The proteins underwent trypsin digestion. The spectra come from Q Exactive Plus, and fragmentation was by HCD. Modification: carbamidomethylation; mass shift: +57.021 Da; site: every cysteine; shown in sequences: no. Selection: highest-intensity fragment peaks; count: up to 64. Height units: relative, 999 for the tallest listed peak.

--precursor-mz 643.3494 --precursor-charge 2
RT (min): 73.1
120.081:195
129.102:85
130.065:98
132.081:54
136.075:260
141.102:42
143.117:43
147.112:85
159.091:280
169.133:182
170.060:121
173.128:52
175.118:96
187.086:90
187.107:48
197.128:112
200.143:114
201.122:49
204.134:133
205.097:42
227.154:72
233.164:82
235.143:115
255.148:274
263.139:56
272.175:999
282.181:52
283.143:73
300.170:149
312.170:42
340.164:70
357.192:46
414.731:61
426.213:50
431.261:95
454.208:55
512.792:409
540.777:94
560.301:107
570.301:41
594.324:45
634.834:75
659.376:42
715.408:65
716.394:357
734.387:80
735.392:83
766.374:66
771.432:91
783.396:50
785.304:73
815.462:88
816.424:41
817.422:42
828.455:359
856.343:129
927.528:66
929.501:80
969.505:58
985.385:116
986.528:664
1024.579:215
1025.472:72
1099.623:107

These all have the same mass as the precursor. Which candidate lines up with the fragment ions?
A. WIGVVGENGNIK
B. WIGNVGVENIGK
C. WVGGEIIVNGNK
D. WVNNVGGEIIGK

B fits best.

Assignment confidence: near certain
Identified fragments: 129.102 -> y1-H2O; 147.112 -> y1; 159.091 -> Imm-W; 187.107 -> y2-NH3; 204.134 -> y2; 272.175 -> a2; 300.170 -> b2; 357.192 -> b3; 431.261 -> y4; 454.208 -> b4-NH3; 560.301 -> y5; 570.301 -> b5; 634.834 -> precursor-NH3++; 659.376 -> y6; 716.394 -> y7; 815.462 -> y8; 929.501 -> y9; 969.505 -> y10-NH3; 986.528 -> y10; 1099.623 -> y11